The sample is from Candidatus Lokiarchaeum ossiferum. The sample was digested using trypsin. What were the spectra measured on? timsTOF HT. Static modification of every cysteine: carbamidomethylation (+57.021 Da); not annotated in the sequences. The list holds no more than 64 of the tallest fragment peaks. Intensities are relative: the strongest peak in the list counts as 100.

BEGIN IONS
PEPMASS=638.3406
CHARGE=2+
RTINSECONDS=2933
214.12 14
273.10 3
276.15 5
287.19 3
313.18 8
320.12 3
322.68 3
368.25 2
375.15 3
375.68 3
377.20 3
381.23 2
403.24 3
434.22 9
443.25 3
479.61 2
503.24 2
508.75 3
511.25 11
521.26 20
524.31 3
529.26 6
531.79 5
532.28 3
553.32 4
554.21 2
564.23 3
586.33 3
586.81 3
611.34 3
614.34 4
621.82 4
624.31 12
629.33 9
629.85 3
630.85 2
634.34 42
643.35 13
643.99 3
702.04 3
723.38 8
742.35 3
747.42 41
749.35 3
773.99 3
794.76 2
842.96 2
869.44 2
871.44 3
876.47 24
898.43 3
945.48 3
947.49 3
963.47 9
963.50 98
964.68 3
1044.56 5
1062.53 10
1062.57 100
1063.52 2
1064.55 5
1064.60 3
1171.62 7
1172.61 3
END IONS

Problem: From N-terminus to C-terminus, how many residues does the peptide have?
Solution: Length: 12 residues.

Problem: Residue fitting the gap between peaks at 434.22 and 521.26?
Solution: The spacing comes out at 87.04. That corresponds to serine (S), residue mass 87.03.

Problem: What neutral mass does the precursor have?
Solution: A neutral mass of 1274.667 Da follows from (m/z − 1.00728) × 2.

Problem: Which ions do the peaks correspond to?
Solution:
* 276.15 = y2 +EK
* 377.20 = y3 +T
* 434.22 = y4 +G
* 521.26 = y5 +S
* 634.34 = y6 +L
* 747.42 = y7 +I
* 876.47 = y8 +E
* 963.50 = y9 +S
* 1062.57 = y10 +V
* 531.79 = y10++
* 214.12 = b2 +NV
* 313.18 = b3 +V
* 529.26 = b5 +SE
* 503.24 = y5-H2O
* 945.48 = y9-H2O
* 1044.56 = y10-H2O
* 511.25 = b5-H2O
* 629.33 = precursor-H2O++
* 375.15 = int(SGTE)
* 443.25 = int(SEIL)

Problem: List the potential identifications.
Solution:
  NVVSEILSGTEK (prob. 99%)